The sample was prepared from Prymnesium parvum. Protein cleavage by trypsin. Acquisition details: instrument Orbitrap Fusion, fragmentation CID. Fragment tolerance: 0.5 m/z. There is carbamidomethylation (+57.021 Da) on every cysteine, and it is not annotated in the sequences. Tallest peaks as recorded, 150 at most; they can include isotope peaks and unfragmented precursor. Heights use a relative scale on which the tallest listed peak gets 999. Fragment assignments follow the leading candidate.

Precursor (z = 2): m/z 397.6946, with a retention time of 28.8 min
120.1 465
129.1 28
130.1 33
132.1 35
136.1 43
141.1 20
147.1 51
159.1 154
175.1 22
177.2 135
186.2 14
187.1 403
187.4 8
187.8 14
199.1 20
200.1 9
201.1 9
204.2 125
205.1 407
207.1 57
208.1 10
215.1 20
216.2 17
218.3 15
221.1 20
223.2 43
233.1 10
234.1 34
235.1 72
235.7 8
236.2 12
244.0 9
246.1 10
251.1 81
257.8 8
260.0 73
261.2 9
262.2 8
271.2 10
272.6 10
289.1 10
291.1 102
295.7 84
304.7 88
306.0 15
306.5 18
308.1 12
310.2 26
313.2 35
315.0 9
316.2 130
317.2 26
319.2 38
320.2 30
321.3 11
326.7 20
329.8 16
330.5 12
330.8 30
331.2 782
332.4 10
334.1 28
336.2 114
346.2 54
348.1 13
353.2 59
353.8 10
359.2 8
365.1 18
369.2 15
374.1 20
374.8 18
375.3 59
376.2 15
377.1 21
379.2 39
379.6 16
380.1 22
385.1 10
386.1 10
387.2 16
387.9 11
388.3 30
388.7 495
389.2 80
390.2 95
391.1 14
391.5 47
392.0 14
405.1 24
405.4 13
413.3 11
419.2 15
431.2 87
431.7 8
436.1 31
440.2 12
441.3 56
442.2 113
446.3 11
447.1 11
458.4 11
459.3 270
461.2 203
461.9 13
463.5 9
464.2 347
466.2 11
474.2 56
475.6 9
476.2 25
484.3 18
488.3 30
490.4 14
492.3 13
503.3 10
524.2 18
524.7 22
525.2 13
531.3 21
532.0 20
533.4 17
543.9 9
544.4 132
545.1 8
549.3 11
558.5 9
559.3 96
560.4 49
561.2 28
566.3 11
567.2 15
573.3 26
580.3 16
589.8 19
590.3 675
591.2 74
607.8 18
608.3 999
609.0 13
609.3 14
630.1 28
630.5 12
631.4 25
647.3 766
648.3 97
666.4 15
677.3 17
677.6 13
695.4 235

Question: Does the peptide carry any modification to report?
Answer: No modification to report.

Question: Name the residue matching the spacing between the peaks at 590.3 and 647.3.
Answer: For a gap of 57.0, the match is glycine (G), with residue mass 57.0.

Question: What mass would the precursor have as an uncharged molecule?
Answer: Evaluating 2 × (m/z − 1.00728) gives 793.375 Da.

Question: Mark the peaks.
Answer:
- 147.1: y1+ +K
- 234.1: y2+ +S
- 331.2: y3+ +P
- 459.3: y4+ +Q
- 590.3: y5+ +M
- 295.7: y5++
- 647.3: y6+ +G
- 205.1: b2+ +FG
- 336.2: b3+ +M
- 464.2: b4+ +Q
- 129.1: y1-H2O+
- 130.1: y1-NH3+
- 313.2: y3-H2O+
- 441.3: y4-H2O+
- 442.2: y4-NH3+
- 573.3: y5-NH3+
- 187.1: b2-H2O+
- 177.2: a2+
- 388.7: precursor-H2O++
- 591.2: y5+ iso1

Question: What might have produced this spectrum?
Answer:
#1 FGMQPSK (almost certain, 99%)

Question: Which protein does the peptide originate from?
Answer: Cell division cycle protein 48 (AB1Y20_016926, A0AB34ICJ4), residues 479 to 485.